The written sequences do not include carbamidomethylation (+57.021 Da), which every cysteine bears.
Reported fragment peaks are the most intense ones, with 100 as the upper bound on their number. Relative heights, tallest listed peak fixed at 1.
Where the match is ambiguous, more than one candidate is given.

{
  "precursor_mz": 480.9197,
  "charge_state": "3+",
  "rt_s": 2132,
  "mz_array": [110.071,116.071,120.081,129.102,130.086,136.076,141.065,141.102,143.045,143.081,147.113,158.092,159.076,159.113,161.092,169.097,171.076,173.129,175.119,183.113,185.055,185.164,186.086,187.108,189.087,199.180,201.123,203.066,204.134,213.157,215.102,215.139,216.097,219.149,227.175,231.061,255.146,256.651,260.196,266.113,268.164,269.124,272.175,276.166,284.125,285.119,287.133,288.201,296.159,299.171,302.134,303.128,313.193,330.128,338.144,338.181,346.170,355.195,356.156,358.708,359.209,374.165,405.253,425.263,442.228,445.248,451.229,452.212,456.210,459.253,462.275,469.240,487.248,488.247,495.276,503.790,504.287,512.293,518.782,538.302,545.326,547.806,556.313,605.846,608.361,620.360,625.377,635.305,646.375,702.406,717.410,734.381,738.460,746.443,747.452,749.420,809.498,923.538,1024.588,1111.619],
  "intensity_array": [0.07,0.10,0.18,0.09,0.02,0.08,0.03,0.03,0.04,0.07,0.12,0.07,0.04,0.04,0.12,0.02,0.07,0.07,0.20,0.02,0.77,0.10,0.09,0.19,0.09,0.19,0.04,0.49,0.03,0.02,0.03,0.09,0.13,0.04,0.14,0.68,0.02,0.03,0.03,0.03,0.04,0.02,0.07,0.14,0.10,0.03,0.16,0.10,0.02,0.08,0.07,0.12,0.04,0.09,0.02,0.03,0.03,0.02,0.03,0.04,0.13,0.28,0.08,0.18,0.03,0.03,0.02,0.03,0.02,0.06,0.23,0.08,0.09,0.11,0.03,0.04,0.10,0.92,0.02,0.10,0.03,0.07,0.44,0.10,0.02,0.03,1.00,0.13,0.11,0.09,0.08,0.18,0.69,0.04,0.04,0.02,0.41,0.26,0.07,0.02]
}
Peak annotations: 175.12 y_1 | 288.20 y_2 | 425.26 y_3 | 512.29 y_4 | 256.65 y_4(2+) | 625.38 y_5 | 313.19 y_5(2+) | 738.46 y_6 | 809.50 y_7 | 405.25 y_7(2+) | 923.54 y_8 | 462.28 y_8(2+) | 1024.59 y_9 | 1111.62 y_10 | 556.31 y_10(2+) | 605.85 y_11(2+) | 231.06 b_2 | 330.13 b_3 | 158.09 y_1-NH3 | 503.79 y_9-H2O(2+) | 504.29 y_9-NH3(2+) | 203.07 a_2 | 302.13 a_3 | 159.11 int. VS-CO | 161.09 int. ST-CO | 169.10 int. VS-H2O | 171.08 int. ST-H2O | 173.13 int. LS-CO | 183.11 int. LS-H2O | 186.09 int. NA | 187.11 int. VS | 189.09 int. ST | 199.18 int. LL-CO | 201.12 int. LS | 215.10 int. DV | 216.10 int. TN | 227.18 int. LL | 269.12 int. TNA-H2O | 285.12 int. STN-H2O | 287.13 int. TNA | 299.17 int. NAL | 303.13 int. STN | 338.18 int. LSH | 374.17 int. STNA | 110.07 Imm-H
Proposed peptide: DDVSTNALLSHLR, probability 0.99
Molecular formula: C60H101N19O22 | Theoretical neutral mass: 1439.7369 Da | Explained intensity: 67% | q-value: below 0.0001 | From protein: Chloride intracellular channel (NEZAVI_LOCUS15233, A0A9P0HUD2) | Organism: Nezara viridula | Order not fixed by the main ion series: none

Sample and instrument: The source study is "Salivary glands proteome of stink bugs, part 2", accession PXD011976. The sample under study is from Nezara viridula. Sample details: material: salivary glands; sex and stage: mature female; extract: soluble protein extract, trypsin digest. Protein cleavage by trypsin. The instrument used was Q Exactive Plus.